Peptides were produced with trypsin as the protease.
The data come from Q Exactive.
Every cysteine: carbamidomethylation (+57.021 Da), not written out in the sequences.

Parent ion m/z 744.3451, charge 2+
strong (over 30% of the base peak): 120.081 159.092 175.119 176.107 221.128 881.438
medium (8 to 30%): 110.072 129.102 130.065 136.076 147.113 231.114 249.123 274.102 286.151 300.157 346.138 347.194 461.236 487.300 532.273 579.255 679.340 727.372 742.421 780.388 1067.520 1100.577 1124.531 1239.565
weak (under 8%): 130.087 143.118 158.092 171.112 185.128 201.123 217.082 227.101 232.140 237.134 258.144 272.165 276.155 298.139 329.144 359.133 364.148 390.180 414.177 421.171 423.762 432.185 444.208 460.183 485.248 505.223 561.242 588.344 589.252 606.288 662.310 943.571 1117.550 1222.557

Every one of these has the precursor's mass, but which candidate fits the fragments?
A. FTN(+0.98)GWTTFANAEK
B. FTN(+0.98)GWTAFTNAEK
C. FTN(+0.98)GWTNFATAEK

A, FTN(+0.98)GWTTFANAEK.

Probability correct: 0.99
Marked peaks: 147.11 = y1, 276.16 = y2, 347.19 = y3, 461.24 = y4, 532.27 = y5, 679.34 = y6, 780.39 = y7, 881.44 = y8, 1067.52 = y9, 1124.53 = y10, 1239.57 = y11, 249.12 = b2, 364.15 = b3, 421.17 = b4, 129.10 = y1-H2O, 130.09 = y1-NH3, 258.14 = y2-H2O, 444.21 = y4-NH3, 662.31 = y6-NH3, 231.11 = b2-H2O, 346.14 = b3-H2O, 221.13 = a2, 217.08 = internal TN(+0.98), 274.10 = internal TN(+0.98)G, 359.13 = internal N(+0.98)GW, 460.18 = internal TN(+0.98)GW, 120.08 = immonium F, 159.09 = immonium W